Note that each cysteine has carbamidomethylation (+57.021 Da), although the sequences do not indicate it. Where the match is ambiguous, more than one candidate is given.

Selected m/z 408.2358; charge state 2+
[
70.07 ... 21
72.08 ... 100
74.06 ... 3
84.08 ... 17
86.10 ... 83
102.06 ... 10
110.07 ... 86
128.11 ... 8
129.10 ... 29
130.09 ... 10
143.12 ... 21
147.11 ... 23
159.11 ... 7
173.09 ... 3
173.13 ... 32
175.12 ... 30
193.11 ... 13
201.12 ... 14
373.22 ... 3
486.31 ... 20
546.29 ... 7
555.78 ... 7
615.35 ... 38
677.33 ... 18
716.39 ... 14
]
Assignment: VTELTPR (0.99)
Modified residues: none
Molecular formula: C35H62N10O12
Source protein: Iron-chelator utilization protein (PP_1056, Q88NZ7)
Position in protein: 22-28
Organism: Pseudomonas putida
Measured neutral mass: 814.457 Da
Fragment ions: imm. V (72.08), imm. L/I (86.10), y5 (615.35), a2 (173.13), y1 (175.12), imm. P (70.07), y4 (486.31), y6 (716.39), b2 (201.12), imm. E (102.06), imm. T (74.06), y3 (373.22)

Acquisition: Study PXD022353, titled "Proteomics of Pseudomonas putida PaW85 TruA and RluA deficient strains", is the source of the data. The sample material stems from Pseudomonas putida KT2440. Sample conditions: strain: PaW85 (KT2440 isogenic); material: whole cells; genotype: wild type; medium: M9 glucose + casamino acids; time: mid-log phase. The proteins underwent trypsin digestion. The mass spectrometer was LTQ Orbitrap XL.